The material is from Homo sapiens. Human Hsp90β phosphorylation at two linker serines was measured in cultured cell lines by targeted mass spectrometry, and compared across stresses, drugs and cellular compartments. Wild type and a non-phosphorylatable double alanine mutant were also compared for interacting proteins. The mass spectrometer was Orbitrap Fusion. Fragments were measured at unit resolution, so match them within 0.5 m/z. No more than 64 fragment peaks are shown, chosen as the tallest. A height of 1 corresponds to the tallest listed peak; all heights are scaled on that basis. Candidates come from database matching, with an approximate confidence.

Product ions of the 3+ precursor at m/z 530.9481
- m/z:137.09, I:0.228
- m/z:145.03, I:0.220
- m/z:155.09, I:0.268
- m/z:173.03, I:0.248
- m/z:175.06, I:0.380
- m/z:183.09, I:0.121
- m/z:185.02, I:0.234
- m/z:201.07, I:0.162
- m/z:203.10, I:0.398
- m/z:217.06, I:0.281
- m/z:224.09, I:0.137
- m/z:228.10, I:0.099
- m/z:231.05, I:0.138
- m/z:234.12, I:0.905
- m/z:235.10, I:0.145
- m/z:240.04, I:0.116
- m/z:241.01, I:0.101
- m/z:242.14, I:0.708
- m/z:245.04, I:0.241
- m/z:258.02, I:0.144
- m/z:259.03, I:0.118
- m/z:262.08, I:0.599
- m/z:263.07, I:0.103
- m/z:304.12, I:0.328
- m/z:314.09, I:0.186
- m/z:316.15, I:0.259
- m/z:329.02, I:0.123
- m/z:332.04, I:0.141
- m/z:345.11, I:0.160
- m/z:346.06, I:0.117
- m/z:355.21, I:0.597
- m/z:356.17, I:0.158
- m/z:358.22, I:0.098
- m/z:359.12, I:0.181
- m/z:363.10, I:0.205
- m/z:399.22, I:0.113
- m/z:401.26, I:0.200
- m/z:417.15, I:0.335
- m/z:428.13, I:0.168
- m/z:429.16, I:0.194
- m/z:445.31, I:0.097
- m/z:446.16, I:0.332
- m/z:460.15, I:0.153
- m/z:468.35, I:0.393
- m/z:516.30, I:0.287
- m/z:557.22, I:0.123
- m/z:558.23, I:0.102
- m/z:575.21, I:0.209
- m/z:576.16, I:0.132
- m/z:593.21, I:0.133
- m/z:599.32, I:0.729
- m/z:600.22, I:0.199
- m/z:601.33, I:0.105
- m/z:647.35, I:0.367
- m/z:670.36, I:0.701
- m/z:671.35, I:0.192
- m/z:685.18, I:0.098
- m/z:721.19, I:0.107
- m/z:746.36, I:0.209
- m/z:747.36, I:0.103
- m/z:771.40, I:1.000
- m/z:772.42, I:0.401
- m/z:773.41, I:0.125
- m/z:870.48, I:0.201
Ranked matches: {"NFTTEQVTAMLLSK(+8)": "near certain"}
Modified residues: a heavy SILAC label on K14; Formula: C63[13C]6H115N15[15N]2O23S; Calculated mass: 1589.8214 Da; Precursor error: +0.6 ppm; Share of listed intensity explained: 54%; Species: Homo sapiens; Neutral mass: 1589.822 Da; Order not shown by the fragments: N1-F2, T4-E5
Annotation:
ion	m/z
y1-H2O	137.09
y1	155.09
y2-H2O	224.09
a2	234.12
y2	242.14
b2-NH3	245.04
b2	262.08
b3-H2O	345.11
y3	355.21
y3 isotope	356.17
b3	363.10
b4-H2O	446.16
y4	468.35
b5-H2O	575.21
b5	593.21
y5	599.32
y5 isotope	600.22
y6	670.36
y6 isotope	671.35
b6	721.19
y7	771.40
y7 isotope	772.42
y8	870.48